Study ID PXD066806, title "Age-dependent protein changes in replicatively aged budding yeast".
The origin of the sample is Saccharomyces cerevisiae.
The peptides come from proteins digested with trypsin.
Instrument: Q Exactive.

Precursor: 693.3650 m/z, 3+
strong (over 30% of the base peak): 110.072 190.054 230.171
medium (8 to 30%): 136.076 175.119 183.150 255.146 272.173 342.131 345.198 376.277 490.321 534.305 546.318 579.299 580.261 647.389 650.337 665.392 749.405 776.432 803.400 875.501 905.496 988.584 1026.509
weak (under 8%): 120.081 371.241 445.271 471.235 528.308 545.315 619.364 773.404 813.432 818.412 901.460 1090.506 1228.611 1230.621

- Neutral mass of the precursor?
  Using (m/z − 1.00728) × 3, the mass is 2077.073 Da.

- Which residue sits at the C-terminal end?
  It is arginine (R).

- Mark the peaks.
  175.119 (y1); 272.173 (y2); 371.241 (y3); 534.305 (y4); 647.389 (y5); 776.432 (y6); 875.501 (y7); 988.584 (y8); 190.054 (b1); 1090.506 (b7); 255.146 (y2-NH3); 1026.509 (b7-CH4SO); 136.076 (imm Y); 230.171 (intact tag)

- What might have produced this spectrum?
  (ac)-M(ox)ENDK(tmt)GQLVELYVPR
Certainty: 0.99
Alternative assignments: n/a

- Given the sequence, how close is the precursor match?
  Theoretical m/z = 693.3645, thus error = +0.7 ppm.

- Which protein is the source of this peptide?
  Small ribosomal subunit protein eS21A (RPS21A, P0C0V8), residues 1 to 15 (not unique: other genes encoding it, 1).

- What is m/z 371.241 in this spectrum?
  m/z 371.241 represents y3, namely the last 3 residues (VPR), charge 1+.